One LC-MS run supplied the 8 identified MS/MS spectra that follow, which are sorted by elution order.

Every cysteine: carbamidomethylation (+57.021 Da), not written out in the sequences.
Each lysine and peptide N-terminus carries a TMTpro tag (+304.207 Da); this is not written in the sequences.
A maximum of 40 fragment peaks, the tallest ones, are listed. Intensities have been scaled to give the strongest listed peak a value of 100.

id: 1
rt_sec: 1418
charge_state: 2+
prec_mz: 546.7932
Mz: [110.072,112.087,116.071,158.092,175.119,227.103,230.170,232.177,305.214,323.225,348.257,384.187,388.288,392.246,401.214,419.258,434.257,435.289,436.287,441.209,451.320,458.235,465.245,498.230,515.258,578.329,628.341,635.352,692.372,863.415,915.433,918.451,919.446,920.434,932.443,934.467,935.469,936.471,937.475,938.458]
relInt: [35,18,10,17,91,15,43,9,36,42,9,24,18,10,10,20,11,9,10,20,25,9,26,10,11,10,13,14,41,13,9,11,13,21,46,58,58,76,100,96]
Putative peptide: CLGGPER (0.99)
Marked peaks: {"175.119": "y1", "692.372": "b4", "305.214": "tag ion", "465.245": "b1", "384.187": "y3-NH3", "441.209": "y4-NH3", "112.087": "R-NH3 immonium", "158.092": "y1-NH3", "635.352": "b3", "628.341": "y6", "515.258": "y5", "401.214": "y3", "498.230": "y5-NH3", "578.329": "b2", "458.235": "y4"}

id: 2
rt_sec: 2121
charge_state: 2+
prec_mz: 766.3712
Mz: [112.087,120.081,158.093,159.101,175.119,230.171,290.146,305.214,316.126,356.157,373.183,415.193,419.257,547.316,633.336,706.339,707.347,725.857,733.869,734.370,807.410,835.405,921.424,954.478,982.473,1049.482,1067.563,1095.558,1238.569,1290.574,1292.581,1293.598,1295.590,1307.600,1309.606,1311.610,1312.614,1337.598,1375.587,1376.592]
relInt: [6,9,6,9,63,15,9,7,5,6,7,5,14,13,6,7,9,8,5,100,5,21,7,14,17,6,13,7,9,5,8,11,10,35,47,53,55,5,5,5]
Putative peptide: NQCQFIM(+15.99)DR (0.99)
Marked peaks: {"734.370": "precursor-CH4SO++", "175.119": "y1", "835.405": "b4", "982.473": "b5", "954.478": "a5", "419.257": "b1", "1067.563": "a6", "547.316": "b2", "707.347": "b3", "120.081": "F immonium", "290.146": "y2", "305.214": "tag ion", "373.183": "y3-CH4SO", "1095.558": "b6", "921.424": "y7-CH4SO", "1049.482": "y8-CH4SO", "112.087": "R-NH3 immonium", "158.093": "y1-NH3", "633.336": "y5-CH4SO", "807.410": "a4"}

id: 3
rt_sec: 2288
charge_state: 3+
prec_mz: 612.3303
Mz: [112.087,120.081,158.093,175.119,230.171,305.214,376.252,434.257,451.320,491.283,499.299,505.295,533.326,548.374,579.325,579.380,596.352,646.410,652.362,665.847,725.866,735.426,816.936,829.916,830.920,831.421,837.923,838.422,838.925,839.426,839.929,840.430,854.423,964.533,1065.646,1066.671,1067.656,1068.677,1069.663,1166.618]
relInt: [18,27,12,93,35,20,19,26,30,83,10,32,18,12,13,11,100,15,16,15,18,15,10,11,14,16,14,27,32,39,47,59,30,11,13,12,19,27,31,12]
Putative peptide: AEFSDTQRPGGPLR (0.99)
Marked peaks: {"596.352": "y6", "175.119": "y1", "491.283": "y9++", "505.295": "b2", "854.423": "b5", "120.081": "F immonium", "305.214": "tag ion", "376.252": "b1", "725.866": "b11++", "112.087": "R-NH3 immonium", "652.362": "b3", "665.847": "y12++", "735.426": "y7-NH3", "579.325": "y6-NH3", "158.093": "y1-NH3", "964.533": "y9-NH3", "499.299": "y5"}

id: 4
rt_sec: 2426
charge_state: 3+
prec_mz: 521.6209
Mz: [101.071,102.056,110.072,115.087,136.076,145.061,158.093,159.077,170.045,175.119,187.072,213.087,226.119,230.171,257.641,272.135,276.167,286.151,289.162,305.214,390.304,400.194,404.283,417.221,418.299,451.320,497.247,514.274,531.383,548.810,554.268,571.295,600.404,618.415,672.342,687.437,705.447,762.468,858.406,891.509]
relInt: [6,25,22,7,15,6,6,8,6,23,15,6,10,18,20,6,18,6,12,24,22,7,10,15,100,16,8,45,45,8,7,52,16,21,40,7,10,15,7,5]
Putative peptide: LLSSGETGPQNR (0.99)
Marked peaks: {"418.299": "b1", "571.295": "y5", "531.383": "b2", "514.274": "y4", "672.342": "y6", "102.056": "E immonium", "305.214": "tag ion", "175.119": "y1", "390.304": "a1", "618.415": "b3", "257.641": "y4++", "600.404": "b3-H2O", "762.468": "b5", "417.221": "y3", "187.072": "internal-GE", "289.162": "y2", "226.119": "internal-PQ", "705.447": "b4", "159.077": "internal-TG", "497.247": "y4-NH3", "858.406": "y8", "687.437": "b4-H2O", "554.268": "y5-NH3", "400.194": "y3-NH3", "158.093": "y1-NH3", "272.135": "y2-NH3", "286.151": "y5++", "101.071": "Q immonium", "145.061": "internal-SG", "891.509": "b6"}

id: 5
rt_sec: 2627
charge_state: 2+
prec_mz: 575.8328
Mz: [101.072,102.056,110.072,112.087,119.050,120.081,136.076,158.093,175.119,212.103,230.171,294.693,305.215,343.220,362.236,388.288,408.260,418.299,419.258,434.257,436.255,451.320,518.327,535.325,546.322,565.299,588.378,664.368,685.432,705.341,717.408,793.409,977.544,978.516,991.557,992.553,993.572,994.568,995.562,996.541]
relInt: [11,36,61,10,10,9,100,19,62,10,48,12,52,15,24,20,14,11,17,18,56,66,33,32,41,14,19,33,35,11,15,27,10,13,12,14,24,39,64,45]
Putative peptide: EMIAGGIR (0.85); or MVDVNLR (0.05)
Marked peaks for the leading candidate: {"175.119": "y1", "305.215": "tag ion", "102.056": "E immonium", "158.093": "y1-NH3", "434.257": "b1", "717.408": "y7", "565.299": "b2", "112.087": "R-NH3 immonium"}

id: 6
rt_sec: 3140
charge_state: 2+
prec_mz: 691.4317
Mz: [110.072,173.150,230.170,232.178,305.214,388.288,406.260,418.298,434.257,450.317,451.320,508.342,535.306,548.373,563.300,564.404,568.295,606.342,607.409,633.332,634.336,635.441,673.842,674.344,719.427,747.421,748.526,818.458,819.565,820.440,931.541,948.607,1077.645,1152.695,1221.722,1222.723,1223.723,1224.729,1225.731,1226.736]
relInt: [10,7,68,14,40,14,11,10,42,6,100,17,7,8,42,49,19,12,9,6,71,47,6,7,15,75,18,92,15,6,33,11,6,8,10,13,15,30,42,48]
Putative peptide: EEALAIK (0.99)
Marked peaks: {"451.320": "y1", "818.458": "b5", "747.421": "b4", "634.336": "b3", "564.404": "y2", "635.441": "y3", "434.257": "b1", "563.300": "b2", "305.214": "tag ion", "931.541": "b6", "748.526": "y4", "719.427": "a4", "819.565": "y5", "606.342": "a3", "406.260": "a1", "948.607": "y6", "535.306": "a2"}

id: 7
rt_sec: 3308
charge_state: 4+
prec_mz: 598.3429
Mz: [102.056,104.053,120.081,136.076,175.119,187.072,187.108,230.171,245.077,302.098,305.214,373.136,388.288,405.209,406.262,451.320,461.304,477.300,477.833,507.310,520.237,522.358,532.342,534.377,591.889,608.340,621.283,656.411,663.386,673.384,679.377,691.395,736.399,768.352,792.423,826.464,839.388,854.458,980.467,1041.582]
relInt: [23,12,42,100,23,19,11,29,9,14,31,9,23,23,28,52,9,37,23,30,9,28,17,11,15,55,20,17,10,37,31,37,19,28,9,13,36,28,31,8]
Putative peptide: TAMAGEDVEDIKAK (0.99)
Marked peaks: {"608.340": "b3", "451.320": "y1", "477.300": "b2", "679.377": "b4", "305.214": "tag ion", "980.467": "b7", "406.262": "b1", "522.358": "y2", "477.833": "y3++", "102.056": "E immonium", "736.399": "b5", "656.411": "y6++", "591.889": "y5++", "302.098": "internal-GED", "104.053": "M immonium", "534.377": "y4++", "373.136": "internal-AGED"}

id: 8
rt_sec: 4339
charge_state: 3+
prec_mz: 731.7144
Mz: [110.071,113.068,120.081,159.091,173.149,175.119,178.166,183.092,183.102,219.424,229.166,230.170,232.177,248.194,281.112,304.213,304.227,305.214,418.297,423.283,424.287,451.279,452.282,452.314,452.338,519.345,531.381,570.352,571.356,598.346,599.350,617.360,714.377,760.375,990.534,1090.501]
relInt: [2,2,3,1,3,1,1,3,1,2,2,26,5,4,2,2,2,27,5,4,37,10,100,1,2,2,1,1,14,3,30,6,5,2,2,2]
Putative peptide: LIGTEGDIGSWGHEYVR (0.90)
Marked peaks: {"305.214": "tag ion", "418.297": "b1", "990.534": "b7", "1090.501": "y9", "760.375": "y6", "110.071": "H immonium", "531.381": "b2", "159.091": "W immonium", "175.119": "y1"}

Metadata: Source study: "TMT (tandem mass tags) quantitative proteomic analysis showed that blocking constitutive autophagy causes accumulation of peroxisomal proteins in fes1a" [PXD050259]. The sample originates from Arabidopsis thaliana. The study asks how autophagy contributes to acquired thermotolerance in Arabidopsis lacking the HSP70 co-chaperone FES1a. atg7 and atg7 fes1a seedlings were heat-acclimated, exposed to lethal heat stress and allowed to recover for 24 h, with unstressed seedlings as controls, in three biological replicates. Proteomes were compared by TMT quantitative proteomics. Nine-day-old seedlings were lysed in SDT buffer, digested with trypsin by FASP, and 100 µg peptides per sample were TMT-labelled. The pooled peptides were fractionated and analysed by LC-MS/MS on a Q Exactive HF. The sample: material: seedlings; medium: MS solid medium. The peptides come from proteins digested with trypsin. Which instrument and fragmentation? Q Exactive HF and HCD.